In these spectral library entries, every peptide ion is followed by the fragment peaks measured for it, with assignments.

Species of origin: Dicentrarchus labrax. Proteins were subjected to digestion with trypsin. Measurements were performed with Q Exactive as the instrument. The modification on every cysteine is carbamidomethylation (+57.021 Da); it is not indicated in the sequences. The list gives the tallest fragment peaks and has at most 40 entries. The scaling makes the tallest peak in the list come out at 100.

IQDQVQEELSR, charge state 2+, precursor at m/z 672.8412
98.623 : 7.4
101.072 : 9.2 = immonium Q
110.683 : 10.4
129.102 : 7.3
131.118 : 62.1
133.202 : 9.7
144.566 : 9.4
175.119 : 9.2 = y_1
186.331 : 7.7
196.770 : 8.7
208.097 : 13.3
212.179 : 7.5
225.123 : 27.8 = b_2-NH3
227.067 : 7.9
242.150 : 50.2 = b_2
244.093 : 36.5 = internal QD
262.151 : 11.0 = y_2
343.160 : 8.1 = internal DQV
346.089 : 7.5
355.125 : 27.3
357.177 : 21.9 = b_3
372.152 : 10.9 = internal QDQ
374.202 : 9.2
375.235 : 24.1 = y_3
442.727 : 12.0
504.277 : 13.2 = y_4
506.955 : 8.0
584.305 : 11.0 = b_5
607.294 : 25.9 = y_10-H2O 2+
633.321 : 32.2 = y_5
688.706 : 8.7
761.378 : 86.1 = y_6
773.372 : 7.7
860.446 : 33.7 = y_7
971.477 : 11.6 = y_8-NH3
988.503 : 30.0 = y_8
1086.504 : 11.8 = y_9-NH3
1103.535 : 100.0 = y_9
1214.561 : 10.8 = y_10-NH3
1262.690 : 9.9
Probability correct: 0.99

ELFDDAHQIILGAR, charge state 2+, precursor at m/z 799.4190
110.072 : 40.7 = immonium H
120.081 : 60.4 = immonium F
129.102 : 12.1
136.076 : 10.7
158.092 : 9.6 = y_1-NH3
175.119 : 26.8 = y_1
197.128 : 16.7
207.113 : 11.1
209.103 : 13.4 = internal AH
215.139 : 64.6 = a_2
225.123 : 10.9 = b_2-H2O
243.134 : 31.9 = b_2
263.103 : 12.3 = internal FD
303.177 : 38.4 = y_3
350.134 : 17.9
378.129 : 23.0 = internal FDD
416.261 : 46.3 = y_4
454.277 : 28.9 = y_8 2+
489.796 : 12.1 = y_9 2+
529.346 : 53.4 = y_5
547.310 : 10.8 = y_10 2+
604.823 : 9.9 = y_11 2+
642.429 : 64.1 = y_6
678.357 : 37.7 = y_12 2+
734.899 : 10.7 = y_13 2+
753.462 : 13.4 = y_7-NH3
770.488 : 100.0 = y_7
781.907 : 10.2
790.414 : 49.4 = precursor-H2O 2+
810.341 : 11.4 = b_7-H2O
828.354 : 14.4 = b_7
907.547 : 85.2 = y_8
938.400 : 12.3 = b_8-H2O
956.410 : 20.4 = b_8
978.584 : 36.1 = y_9
1021.553 : 9.6
1069.495 : 13.4 = b_9
1093.611 : 27.1 = y_10
1208.641 : 38.9 = y_11
1355.706 : 26.1 = y_12
Probability correct: 0.99

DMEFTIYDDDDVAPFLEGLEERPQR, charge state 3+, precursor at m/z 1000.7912
219.079 : 58.5 = a_2
231.113 : 8.7 = internal FT-H2O
242.113 : 9.3
247.074 : 46.0 = b_2
249.123 : 12.3 = internal FT
259.107 : 9.5
261.090 : 14.0 = internal ME
311.134 : 43.0
329.145 : 11.2
342.144 : 13.7
360.155 : 15.5
376.116 : 61.1 = b_3
400.230 : 16.3 = y_3
424.218 : 27.5
442.229 : 15.7
459.153 : 12.7
523.185 : 9.1 = b_4
556.331 : 12.3 = y_4
606.222 : 26.2 = b_5-H2O
624.232 : 11.9 = b_5
685.373 : 14.5 = y_5
719.306 : 10.4 = b_6-H2O
735.886 : 21.5 = y_12 2+
771.405 : 16.5 = y_13 2+
820.940 : 51.8 = y_14 2+
878.453 : 30.2 = y_15 2+
935.966 : 24.6 = y_16 2+
984.521 : 14.2 = y_8
993.480 : 30.1 = y_17 2+
1015.509 : 7.3
1050.529 : 19.2
1050.999 : 36.9 = y_18 2+
1132.526 : 100.0 = y_19 2+
1189.067 : 36.4 = y_20 2+
1231.586 : 10.8
1239.591 : 34.9 = y_21 2+
1313.125 : 11.8 = y_22 2+
1330.647 : 8.2
1429.726 : 7.7
1453.743 : 15.5 = y_12-NH3
Probability correct: 0.99